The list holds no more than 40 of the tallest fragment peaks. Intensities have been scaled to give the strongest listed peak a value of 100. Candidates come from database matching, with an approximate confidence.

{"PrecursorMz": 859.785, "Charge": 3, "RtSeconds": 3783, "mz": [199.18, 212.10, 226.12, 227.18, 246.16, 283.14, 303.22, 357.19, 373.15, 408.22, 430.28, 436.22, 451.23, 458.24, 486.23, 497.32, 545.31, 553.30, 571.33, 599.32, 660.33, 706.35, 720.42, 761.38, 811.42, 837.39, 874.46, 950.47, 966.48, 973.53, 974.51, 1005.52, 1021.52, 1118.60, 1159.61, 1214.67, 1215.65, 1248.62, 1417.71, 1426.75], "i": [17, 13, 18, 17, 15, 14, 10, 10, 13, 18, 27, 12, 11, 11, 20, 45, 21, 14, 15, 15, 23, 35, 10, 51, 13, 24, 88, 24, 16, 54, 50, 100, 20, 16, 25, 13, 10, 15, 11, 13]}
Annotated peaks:
246.16: y(2) +AR
706.35: y(6)
837.39: y(7) +M
950.47: y(8) +L
1021.52: y(9) +A
497.32: b(4)
811.42: b(7) +PGC(cam)
357.19: y(3)-18
First choice: (cam)-RIAVPGC(cam)YPTAVTLALMPAYEAR 0.35
Neutral mass: 2576.333 Da

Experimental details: Sampled organism(s): Streptomyces peucetius subsp. caesius. Proteins were digested with trypsin. MS/MS on Q Exactive HF, fragmentation by HCD.